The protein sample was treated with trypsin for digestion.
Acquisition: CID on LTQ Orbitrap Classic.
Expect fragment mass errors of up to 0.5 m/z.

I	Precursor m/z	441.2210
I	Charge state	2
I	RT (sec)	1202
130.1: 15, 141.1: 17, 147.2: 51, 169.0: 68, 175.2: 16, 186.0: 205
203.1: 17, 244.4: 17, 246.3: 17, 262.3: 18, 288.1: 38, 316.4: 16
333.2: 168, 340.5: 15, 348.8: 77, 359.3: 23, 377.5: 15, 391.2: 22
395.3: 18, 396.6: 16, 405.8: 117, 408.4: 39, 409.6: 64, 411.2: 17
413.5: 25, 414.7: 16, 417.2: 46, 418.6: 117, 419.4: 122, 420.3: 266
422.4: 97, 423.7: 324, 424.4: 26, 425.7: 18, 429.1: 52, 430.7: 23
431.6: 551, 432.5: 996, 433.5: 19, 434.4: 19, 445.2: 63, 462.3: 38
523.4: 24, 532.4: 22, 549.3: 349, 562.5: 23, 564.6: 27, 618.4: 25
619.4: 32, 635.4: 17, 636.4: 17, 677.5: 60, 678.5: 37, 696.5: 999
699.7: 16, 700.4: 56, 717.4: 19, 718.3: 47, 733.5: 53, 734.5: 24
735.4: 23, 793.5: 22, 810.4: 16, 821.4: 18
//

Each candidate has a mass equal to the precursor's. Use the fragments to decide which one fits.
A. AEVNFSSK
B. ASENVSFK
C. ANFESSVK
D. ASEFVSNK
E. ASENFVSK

C, sequence ANFESSVK. Ion types: b and y; matched: 5 for A, 5 for B, 13 for C, 5 for D and 7 for E.

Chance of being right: 99%
Explained peaks:
mz,ion
147.2,y1
420.3,y4
549.3,y5
696.5,y6
348.8,y6++
405.8,y7++
186.0,b2
462.3,b4
735.4,b7
169.0,b2-NH3
445.2,b4-NH3
618.4,b6-H2O
718.3,b7-NH3
333.2,b3 or y3
432.5,parent-H2O++